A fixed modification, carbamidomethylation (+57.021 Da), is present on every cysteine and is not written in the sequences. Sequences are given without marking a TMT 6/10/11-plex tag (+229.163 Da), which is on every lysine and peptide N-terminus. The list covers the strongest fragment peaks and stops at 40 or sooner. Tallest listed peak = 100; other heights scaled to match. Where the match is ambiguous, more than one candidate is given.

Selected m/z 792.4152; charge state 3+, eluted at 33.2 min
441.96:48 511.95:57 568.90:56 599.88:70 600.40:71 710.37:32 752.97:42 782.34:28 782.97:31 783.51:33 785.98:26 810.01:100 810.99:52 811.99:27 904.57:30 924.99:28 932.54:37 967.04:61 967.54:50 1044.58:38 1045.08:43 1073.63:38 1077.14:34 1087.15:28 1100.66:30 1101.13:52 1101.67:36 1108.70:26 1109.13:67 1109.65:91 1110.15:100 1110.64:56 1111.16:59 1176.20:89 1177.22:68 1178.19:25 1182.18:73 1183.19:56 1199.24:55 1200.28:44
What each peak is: 441.96 (y4), 1199.24 (y12), 600.40 (y12^2), 783.51 (y16^2), 932.54 (y20^2), 1045.08 (y22^2 +PQ), 511.95 (b3 +GPQ), 568.90 (b4 +G), 752.97 (b6 +PS), 810.01 (b7 +G), 1077.14 (b10 +PP(ox)G), 1176.20 (b11 +V), 967.04 (b19^2), 1101.13 (b22^2 +PGL), 924.99 (y9-NH3), 785.98 (precursor-H2O^3), 810.99 (b7 M+1), 1177.22 (b11 M+1), 1200.28 (y12 M+1)
Peptide: GPQGPSGPP(ox)GVP(ox)GSP(ox)GSSRPGLR
Estimated probability: 35%
Observed mass: 2374.224 Da

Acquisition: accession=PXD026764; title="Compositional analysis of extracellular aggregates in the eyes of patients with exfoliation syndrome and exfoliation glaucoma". In terms of species, the sample is from Homo sapiens. Lens capsule and aqueous humor from cataract surgery patients with exfoliation syndrome or exfoliation glaucoma were compared with cataract controls using TMT proteomics. The aim was to define the composition of exfoliation material and find biomarkers. Recorded for this sample: material: lens capsule; fraction: 23% acetonitrile elution step. Protein cleavage by trypsin. Fragmentation by CID; spectra measured on Orbitrap Fusion. The fragment scans are low resolution (about ±0.5 m/z).